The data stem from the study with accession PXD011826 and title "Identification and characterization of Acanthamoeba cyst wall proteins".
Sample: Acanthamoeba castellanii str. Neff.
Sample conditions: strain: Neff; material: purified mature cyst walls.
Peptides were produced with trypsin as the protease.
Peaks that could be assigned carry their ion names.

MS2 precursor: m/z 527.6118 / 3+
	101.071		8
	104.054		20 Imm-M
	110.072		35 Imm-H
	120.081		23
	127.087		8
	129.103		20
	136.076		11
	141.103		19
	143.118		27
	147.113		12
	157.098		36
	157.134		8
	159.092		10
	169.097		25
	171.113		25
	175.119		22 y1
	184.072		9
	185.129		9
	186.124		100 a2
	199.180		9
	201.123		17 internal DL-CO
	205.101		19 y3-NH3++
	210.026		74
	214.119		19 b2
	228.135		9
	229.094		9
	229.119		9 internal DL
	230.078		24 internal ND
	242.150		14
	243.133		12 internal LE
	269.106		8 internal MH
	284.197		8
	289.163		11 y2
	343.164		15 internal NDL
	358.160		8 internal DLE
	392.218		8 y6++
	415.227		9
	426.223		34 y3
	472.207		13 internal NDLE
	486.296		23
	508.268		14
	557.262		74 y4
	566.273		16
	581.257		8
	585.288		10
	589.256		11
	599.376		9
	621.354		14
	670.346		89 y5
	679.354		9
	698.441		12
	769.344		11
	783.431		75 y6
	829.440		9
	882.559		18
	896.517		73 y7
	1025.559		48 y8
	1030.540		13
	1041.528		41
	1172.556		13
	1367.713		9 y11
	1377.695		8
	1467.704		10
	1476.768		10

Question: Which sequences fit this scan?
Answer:
1. NVNDLELLLMHNR [0.99]